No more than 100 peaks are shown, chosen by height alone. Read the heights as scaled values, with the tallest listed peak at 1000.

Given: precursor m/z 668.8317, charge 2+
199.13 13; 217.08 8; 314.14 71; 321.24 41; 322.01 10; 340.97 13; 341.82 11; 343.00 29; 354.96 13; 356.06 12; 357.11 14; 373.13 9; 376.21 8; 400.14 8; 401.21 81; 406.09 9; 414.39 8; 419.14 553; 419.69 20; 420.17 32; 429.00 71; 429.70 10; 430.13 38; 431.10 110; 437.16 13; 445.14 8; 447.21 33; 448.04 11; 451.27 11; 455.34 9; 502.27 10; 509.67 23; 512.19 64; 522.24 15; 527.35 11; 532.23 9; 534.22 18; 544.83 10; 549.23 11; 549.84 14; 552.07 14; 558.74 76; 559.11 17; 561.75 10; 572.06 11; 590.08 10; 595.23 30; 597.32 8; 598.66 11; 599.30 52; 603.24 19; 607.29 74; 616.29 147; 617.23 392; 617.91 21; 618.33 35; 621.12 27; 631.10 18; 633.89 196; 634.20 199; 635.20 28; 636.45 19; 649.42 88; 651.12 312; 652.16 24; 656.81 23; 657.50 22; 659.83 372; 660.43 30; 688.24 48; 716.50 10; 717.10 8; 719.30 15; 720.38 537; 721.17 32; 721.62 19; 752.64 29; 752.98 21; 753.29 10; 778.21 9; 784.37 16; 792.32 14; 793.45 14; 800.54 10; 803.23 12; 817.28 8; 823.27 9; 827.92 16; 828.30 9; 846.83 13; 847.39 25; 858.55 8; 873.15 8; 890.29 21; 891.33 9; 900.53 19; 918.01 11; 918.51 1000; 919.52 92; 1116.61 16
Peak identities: 419.14 [y4+], 617.23 [y6+], 688.24 [y7+], 890.29 [y9+], 447.21 [b2+], 649.42 [b4+], 720.38 [b5+], 918.51 [b7+], 401.21 [y4-H2O+], 599.30 [y6-H2O+], 659.83 [precursor-H2O++], 448.04 [b2+ isotope], 891.33 [y9+ isotope], 919.52 [b7+ isotope]
Leading candidate: [+304.2071]-AASDAPTPTDS
Reliability: secure, 99%
Other contenders: none
Modifications: a TMTpro tag on the N-terminus; Molecular formula: C49[13C]7H90N12[15N]2O23; Monoisotopic mass: 1335.6479 Da; Mass error: +0.7 ppm; Share of listed intensity explained: 57%; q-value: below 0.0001; Protein: Htaa domain-containing protein (KY5_2269c, A0A291Q726); Observed mass: 1335.649 Da; Order taken from the database: A1-A2, S3-D4, P6-T7, P8-S11

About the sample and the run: The sample material stems from Streptomyces formicae. Conditions of this sample: material: whole-cell biomass; medium: SFM agar; time: 5 days growth. Peptides were produced with trypsin as the protease. The peptide ions were fragmented by CID; the mass spectrometer was Orbitrap Eclipse. Expect fragment mass errors of up to 0.5 m/z.